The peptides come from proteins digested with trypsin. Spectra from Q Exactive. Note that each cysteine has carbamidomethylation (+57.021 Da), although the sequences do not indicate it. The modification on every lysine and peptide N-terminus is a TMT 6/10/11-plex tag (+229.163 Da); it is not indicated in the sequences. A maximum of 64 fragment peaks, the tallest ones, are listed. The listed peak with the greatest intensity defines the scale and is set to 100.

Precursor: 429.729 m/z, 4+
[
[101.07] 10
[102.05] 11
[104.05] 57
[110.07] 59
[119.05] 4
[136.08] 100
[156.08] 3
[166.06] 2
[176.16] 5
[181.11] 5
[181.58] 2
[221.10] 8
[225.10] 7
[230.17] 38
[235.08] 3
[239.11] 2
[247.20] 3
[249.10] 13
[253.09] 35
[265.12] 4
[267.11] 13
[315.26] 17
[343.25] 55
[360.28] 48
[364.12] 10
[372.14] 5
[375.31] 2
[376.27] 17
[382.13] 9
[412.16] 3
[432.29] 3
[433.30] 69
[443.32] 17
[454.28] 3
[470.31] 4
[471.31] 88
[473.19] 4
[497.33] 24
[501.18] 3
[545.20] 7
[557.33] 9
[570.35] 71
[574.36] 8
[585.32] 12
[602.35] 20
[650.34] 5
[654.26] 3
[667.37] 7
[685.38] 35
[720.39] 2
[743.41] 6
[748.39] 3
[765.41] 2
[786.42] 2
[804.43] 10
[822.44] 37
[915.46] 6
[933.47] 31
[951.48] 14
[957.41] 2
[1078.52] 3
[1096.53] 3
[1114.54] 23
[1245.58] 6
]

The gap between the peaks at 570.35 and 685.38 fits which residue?
A residue mass of 115.03, that of aspartate (D), matches the observed gap of 115.03.

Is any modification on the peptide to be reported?
No, nothing to report.

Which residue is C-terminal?
K (lysine).

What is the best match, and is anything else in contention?
LQMYEHDHGK [0.99]

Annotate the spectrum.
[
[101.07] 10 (imm(Q))
[102.05] 11 (imm(E))
[104.05] 57 (imm(M))
[110.07] 59 (imm(H))
[119.05] 4 (none)
[136.08] 100 (imm(Y))
[156.08] 3 (none)
[166.06] 2 (none)
[176.16] 5 (none)
[181.11] 5 (none)
[181.58] 2 (none)
[221.10] 8 (none)
[225.10] 7 (int. HD-CO)
[230.17] 38 (tag ion)
[235.08] 3 (none)
[239.11] 2 (int. EH-CO)
[247.20] 3 (none)
[249.10] 13 (int. EH-H2O)
[253.09] 35 (int. HD)
[265.12] 4 (none)
[267.11] 13 (int. EH)
[315.26] 17 (a1)
[343.25] 55 (b1)
[360.28] 48 (none)
[364.12] 10 (int. EHD-H2O)
[372.14] 5 (none)
[375.31] 2 (none)
[376.27] 17 (y1)
[382.13] 9 (int. EHD)
[412.16] 3 (none)
[432.29] 3 (none)
[433.30] 69 (y2)
[443.32] 17 (a2)
[454.28] 3 (b2-NH3)
[470.31] 4 (none)
[471.31] 88 (b2)
[473.19] 4 (none)
[497.33] 24 (none)
[501.18] 3 (none)
[545.20] 7 (int. YEHD)
[557.33] 9 (none)
[570.35] 71 (y3)
[574.36] 8 (a3)
[585.32] 12 (b3-NH3)
[602.35] 20 (b3)
[650.34] 5 (none)
[654.26] 3 (none)
[667.37] 7 (y4-H2O)
[685.38] 35 (y4)
[720.39] 2 (none)
[743.41] 6 (none)
[748.39] 3 (b4-NH3)
[765.41] 2 (b4)
[786.42] 2 (none)
[804.43] 10 (y5-H2O)
[822.44] 37 (y5)
[915.46] 6 (none)
[933.47] 31 (y6-H2O)
[951.48] 14 (y6)
[957.41] 2 (none)
[1078.52] 3 (none)
[1096.53] 3 (y7-H2O)
[1114.54] 23 (y7)
[1245.58] 6 (y8)
]

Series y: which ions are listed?
y1, y2, y3, y4, y5, y6, y7 and y8.

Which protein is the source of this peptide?
Proteasome subunit beta (NEMVEDRAFT_v1g191787, A7SNR2), residues 88 to 97.

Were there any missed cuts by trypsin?
None present.